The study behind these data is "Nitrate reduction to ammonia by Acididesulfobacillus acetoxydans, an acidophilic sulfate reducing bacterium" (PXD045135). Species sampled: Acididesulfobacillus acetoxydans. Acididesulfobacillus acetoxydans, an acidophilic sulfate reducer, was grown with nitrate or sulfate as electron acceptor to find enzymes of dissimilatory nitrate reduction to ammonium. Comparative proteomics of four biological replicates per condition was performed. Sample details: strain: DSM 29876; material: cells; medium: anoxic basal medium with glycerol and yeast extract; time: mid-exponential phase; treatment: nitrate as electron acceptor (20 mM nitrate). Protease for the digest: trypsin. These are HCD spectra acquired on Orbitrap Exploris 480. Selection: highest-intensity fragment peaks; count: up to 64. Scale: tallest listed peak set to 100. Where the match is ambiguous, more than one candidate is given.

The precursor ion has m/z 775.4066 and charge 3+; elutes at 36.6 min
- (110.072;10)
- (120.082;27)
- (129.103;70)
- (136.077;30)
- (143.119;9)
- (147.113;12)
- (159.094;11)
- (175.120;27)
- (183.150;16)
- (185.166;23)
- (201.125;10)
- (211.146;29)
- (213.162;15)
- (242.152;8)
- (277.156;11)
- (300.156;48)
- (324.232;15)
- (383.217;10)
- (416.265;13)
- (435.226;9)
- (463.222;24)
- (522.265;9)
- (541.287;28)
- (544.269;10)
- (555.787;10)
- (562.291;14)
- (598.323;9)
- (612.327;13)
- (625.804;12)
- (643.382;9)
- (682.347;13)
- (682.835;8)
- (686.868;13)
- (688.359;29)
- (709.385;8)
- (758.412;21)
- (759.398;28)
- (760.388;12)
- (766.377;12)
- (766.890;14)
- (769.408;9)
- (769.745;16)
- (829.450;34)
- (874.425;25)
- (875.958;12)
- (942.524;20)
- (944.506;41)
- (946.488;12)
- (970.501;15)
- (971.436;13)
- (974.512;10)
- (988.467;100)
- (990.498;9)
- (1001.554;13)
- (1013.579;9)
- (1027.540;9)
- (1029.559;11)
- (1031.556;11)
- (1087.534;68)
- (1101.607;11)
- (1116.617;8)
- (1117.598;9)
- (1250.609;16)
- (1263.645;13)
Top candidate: M[Oxidation]KENQLTLSFSSLAENVGIAR 0.90
Formula: C99H166N28O34S
Monoisotopic mass: 2323.1842 Da
Precursor error: +5.9 ppm
Matched intensity: 19%
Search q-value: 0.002
Protein match: Anti-sigma F factor (spoIIAB, A0A8S0Y3H9)
Position in protein: 1-21
Species: Acididesulfobacillus acetoxydans
Fragment ions: imm(F) (120.08); y1+ (175.12); y4+ (416.27); b9-H2O++ (522.27); b12-H2O++ (682.84); y7+ (758.41); precursor-H2O+++ (769.41); precursor-H2O+++ isotope (769.75); y8+ (829.45); y9+ (942.52); b8+ (974.51); y10+ (1029.56); y11+ (1116.62); y12+ (1263.65)